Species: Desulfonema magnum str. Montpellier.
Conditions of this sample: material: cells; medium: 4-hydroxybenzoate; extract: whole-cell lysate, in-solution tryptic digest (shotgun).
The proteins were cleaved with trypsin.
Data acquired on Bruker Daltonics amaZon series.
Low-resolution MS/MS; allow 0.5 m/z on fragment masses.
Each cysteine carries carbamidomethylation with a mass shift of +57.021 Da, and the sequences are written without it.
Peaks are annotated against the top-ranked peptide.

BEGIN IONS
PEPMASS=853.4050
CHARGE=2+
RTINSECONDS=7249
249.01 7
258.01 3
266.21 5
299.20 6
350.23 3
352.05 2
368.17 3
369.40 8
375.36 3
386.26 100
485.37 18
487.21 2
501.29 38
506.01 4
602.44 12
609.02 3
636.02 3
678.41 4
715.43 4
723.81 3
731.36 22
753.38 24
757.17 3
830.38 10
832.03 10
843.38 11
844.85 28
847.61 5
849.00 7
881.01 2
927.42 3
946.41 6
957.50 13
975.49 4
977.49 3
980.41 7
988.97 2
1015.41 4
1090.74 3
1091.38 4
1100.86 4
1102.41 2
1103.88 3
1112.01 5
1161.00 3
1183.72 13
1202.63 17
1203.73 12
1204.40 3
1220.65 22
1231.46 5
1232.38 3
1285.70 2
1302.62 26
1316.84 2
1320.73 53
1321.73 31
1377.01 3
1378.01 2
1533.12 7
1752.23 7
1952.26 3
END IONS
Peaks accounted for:
y3-H2O: 368.17
y3: 386.26
y4: 485.37
y6: 731.36
y13 2+: 753.38
y7: 830.38
b9-H2O: 957.50
b9: 975.49
y8: 977.49
b10: 1090.74
y10-H2O: 1202.63
y10-H2O isotope: 1203.73
y10: 1220.65
b12-H2O: 1302.62
b12: 1320.73
b12 isotope: 1321.73
Top candidate: SIVGEENFVDMVPNR (confidence 99%)
Modifications: none | Error: -10.9 ppm | Bonds covered: 8 of 14 | Protein: Cysteine-rich domain-containing protein (dnm_036650, A0A975BLC7) | Neutral mass: 1704.795 Da | Order not fixed by the main ion series: S1-I2, V3-E5, E6-N7, P13-R15